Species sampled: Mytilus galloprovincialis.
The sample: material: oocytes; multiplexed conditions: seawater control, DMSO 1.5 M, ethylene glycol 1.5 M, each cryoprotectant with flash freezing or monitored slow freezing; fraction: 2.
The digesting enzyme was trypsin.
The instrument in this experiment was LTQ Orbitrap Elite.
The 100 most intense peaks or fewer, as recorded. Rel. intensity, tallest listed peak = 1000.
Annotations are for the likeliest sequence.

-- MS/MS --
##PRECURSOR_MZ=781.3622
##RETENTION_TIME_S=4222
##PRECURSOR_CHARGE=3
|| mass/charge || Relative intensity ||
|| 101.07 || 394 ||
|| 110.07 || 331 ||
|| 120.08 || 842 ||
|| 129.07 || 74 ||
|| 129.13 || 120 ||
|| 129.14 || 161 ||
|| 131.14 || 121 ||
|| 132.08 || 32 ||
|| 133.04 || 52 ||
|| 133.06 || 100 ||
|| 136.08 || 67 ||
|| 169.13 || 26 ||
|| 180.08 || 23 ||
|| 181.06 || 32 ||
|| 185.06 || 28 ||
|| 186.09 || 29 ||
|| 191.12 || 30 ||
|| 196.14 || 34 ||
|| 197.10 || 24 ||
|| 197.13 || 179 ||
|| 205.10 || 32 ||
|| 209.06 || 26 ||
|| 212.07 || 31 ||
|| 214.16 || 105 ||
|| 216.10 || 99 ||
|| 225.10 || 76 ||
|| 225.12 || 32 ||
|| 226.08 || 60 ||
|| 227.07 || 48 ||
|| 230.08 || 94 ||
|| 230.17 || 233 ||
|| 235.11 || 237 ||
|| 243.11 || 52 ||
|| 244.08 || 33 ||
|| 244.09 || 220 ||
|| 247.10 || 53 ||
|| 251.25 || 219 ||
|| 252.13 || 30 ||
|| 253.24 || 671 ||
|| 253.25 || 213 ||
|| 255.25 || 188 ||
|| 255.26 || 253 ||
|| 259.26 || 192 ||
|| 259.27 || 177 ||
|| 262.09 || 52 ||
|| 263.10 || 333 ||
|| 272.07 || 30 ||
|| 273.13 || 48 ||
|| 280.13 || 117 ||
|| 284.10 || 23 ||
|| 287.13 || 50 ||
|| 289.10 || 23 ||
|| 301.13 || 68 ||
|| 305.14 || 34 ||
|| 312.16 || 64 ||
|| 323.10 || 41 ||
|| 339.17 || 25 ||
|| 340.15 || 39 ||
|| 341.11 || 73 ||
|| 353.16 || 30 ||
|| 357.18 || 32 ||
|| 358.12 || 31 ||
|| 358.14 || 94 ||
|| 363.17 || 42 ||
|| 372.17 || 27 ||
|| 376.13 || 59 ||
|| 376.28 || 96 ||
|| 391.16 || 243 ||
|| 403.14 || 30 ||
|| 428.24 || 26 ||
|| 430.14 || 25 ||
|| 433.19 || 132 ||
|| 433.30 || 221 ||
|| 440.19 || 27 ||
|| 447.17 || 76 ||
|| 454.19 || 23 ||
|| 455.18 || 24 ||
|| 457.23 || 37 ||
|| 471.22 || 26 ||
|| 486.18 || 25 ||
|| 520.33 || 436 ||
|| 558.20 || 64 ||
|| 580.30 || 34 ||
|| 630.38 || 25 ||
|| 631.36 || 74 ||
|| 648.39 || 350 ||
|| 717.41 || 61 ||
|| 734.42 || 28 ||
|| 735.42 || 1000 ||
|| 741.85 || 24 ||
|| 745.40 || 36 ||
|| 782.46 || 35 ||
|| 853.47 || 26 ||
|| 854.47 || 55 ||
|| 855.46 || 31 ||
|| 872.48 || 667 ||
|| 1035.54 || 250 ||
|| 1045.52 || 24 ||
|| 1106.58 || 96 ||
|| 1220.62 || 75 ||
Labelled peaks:
376.28	y(1) +K[+229.1629]
433.30	y(2) +G
520.33	y(3) +S
648.39	y(4) +Q
735.42	y(5) +S
872.48	y(6) +H
1035.54	y(7) +Y
1106.58	y(8) +A
1220.62	y(9) +N
263.10	b(2) +FD
391.16	b(3) +Q
630.38	y(4)-H2O
631.36	y(4)-NH3
717.41	y(5)-H2O
854.47	y(6)-H2O
235.11	a(2)
363.17	a(3)
186.09	internal-NA
197.10	internal-HS-CO
216.10	internal-TN
225.10	internal-HS
230.08	internal-DN
243.11	internal-NQ
244.08	internal-C[+57.0215]T-H2O
244.09	internal-DQ
262.09	internal-C[+57.0215]T
273.13	internal-YH-CO
287.13	internal-TNA
289.10	internal-QC[+57.0215]
301.13	internal-YH
353.16	internal-HSQ
357.18	internal-DQI
358.12	internal-C[+57.0215]TN-H2O
358.14	internal-DNQ
372.17	internal-AYH
376.13	internal-C[+57.0215]TN
403.14	internal-NQC[+57.0215]
440.19	internal-HSQS
447.17	internal-C[+57.0215]TNA
471.22	internal-QIDN
110.07	immonium H
120.08	immonium F
133.04	immonium C(cam)
136.08	immonium Y
230.17	tag ion
129.13	reporter
129.14	reporter
131.14	reporter
Peptide: FDQIDNQC[+57.0215]TNAYHSQSGK[+229.1629]
Estimated confidence: 0.99
PTMs: carbamidomethylation on C8 and a TMT 6/10/11-plex tag on K18; Elemental formula: C95[13C]4H149N28[15N]O35S; Monoisotopic mass: 2341.0596 Da; Protein match: Uncharacterized protein (MGAL_10B060635, A0A8B6GB76); Protein's organism: Mytilus galloprovincialis; Measured neutral mass: 2341.065 Da; Order not fixed by the main ion series: F1-D2, I4-T9